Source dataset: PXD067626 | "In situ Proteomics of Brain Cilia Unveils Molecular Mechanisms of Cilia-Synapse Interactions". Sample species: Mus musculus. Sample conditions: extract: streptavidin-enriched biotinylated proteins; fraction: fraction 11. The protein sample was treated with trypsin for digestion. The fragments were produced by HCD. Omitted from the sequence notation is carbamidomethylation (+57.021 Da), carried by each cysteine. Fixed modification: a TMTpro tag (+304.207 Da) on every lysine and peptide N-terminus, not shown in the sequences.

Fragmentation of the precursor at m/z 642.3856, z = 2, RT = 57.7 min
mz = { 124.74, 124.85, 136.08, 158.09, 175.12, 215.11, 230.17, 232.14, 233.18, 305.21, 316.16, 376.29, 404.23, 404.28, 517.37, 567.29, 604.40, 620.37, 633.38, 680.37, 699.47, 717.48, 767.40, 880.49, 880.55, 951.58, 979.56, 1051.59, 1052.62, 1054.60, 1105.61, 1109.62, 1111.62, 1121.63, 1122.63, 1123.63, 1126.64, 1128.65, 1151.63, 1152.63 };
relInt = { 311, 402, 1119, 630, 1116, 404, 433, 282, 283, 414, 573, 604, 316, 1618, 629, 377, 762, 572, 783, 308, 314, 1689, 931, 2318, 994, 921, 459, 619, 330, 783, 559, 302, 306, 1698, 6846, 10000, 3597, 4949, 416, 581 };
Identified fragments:
  175.12 y1+ +R
  232.14 y2+ +G
  404.23 y4+ +AT
  567.29 y5+ +Y
  680.37 y6+ +L
  767.40 y7+ +S
  880.49 y8+ +L
  404.28 b1+ +V
  517.37 b2+ +L
  604.40 b3+ +S
  717.48 b4+ +L
  880.55 b5+ +Y
  951.58 b6+ +A
  158.09 y1-NH3+
  215.11 y2-NH3+
  316.16 y3-NH3+
  699.47 b4-H2O+
  376.29 a1+
  633.38 precursor-H2O++
  136.08 immonium Y
  305.21 whole tag
Sequences that fit:
* VLSLYATGR (confidence 0.99)
PTMs: only the fixed ones
Calculated monoisotopic mass: 1282.7570 Da
Precursor error: -0.3 ppm
Explained intensity: 34%
Neutral mass: 1282.757 Da
Cleavage: one end was not made by the enzyme